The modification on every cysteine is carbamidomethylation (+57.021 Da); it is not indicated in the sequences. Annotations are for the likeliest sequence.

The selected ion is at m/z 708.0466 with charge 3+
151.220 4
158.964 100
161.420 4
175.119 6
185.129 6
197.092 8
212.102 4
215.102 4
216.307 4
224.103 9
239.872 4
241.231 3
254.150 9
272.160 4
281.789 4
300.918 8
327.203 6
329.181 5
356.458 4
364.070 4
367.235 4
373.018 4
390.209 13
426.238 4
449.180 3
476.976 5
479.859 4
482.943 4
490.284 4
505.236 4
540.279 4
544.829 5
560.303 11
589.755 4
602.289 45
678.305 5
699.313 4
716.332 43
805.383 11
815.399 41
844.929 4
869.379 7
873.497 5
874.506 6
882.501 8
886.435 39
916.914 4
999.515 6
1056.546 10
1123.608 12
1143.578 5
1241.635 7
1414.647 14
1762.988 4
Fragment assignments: 175.119 y1, 185.129 b2, 212.102 int NP, 254.150 b3-H2O, 272.160 b3, 329.181 int SIQ, 367.235 b4-H2O, 390.209 y3, 426.238 int PSGIA, 505.236 y4, 602.289 y5, 716.332 y6, 815.399 y7, 882.501 b9, 886.435 y8, 999.515 y9, 1056.546 y10, 1123.608 b12, 1143.578 y11
Assignment: IASIQVGVNPSGIAVNPDTNR
Probability correct: 99%
Modified residues: none; Calculated mass: 2121.1178 Da; Precursor error: +0.1 ppm; Intensity explained: 48%; Bond coverage: 13 of 20; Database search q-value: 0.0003; Protein match: 40-residue YVTN family beta-propeller repeat protein (NVIE_012200, A0A060HIV7)

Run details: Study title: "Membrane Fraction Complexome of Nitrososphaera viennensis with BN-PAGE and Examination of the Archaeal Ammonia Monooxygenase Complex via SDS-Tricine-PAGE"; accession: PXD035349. Sampled organism(s): Nitrososphaera viennensis EN76. The sample: strain: EN76; material: membrane fraction; medium: freshwater medium with ammonium chloride and pyruvate; setting: continuous bioreactor culture; extract: n-dodecyl-beta-D-maltoside solubilised membrane proteins, gel bands. For digestion, trypsin was used. Instrument used: Q Exactive HF. Note that fragments of known charge are reported as if singly charged.